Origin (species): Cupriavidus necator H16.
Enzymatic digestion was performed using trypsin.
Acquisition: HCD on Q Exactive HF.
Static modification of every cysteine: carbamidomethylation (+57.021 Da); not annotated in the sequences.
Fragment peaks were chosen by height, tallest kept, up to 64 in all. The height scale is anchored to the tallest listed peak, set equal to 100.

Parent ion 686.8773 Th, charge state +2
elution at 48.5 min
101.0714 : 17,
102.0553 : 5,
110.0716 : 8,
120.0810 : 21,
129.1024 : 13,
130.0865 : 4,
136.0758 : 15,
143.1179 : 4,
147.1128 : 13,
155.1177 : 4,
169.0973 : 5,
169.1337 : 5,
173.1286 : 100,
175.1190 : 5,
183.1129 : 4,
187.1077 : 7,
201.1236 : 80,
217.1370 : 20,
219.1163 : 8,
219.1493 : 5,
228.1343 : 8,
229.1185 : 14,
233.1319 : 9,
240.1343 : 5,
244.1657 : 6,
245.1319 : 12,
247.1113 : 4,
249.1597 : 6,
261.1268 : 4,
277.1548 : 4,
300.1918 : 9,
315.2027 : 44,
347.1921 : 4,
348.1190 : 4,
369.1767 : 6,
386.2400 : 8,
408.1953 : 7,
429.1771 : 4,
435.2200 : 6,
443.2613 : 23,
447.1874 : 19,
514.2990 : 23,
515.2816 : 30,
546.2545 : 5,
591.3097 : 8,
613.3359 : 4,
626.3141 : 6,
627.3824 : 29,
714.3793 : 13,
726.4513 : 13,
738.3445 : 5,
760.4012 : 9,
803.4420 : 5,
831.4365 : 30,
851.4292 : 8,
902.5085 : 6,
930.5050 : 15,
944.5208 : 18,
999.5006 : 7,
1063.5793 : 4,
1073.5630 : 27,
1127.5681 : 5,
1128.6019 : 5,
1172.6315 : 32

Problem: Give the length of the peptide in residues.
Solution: Number of residues: 13.

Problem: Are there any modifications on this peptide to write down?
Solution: Yes, it is modified: dioxidation on W5.

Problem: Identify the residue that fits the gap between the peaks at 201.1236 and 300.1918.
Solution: With a residue mass of 99.0684, valine (V) matches the gap of 99.0682.

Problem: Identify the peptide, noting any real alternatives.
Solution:
1. TVVEW[Dioxidation]VLAGAPAK, probable, 90%

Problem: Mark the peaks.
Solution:
147.1128 y1 +K
315.2027 y3 +PA
386.2400 y4 +A
443.2613 y5 +G
514.2990 y6 +A
627.3824 y7 +L
726.4513 y8 +V
944.5208 y9 +W[Dioxidation]
1073.5630 y10 +E
1172.6315 y11 +V
201.1236 b2 +TV
300.1918 b3 +V
129.1024 y1-H2O
130.0865 y1-NH3
183.1129 b2-H2O
173.1286 a2
169.0973 AP internal
229.1185 VE internal
240.1343 APA internal
348.1190 EW[Dioxidation] internal
429.1771 VEW[Dioxidation]-H2O internal
447.1874 VEW[Dioxidation] internal
546.2545 VVEW[Dioxidation] internal
102.0553 immonium E

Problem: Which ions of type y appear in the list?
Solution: y1, y3, y4, y5, y6, y7, y8, y9, y10 and y11.

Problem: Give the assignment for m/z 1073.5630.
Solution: m/z 1073.5630 is assigned as y10, that is, the last 10 residues (EWVLAGAPAK), charge 1+.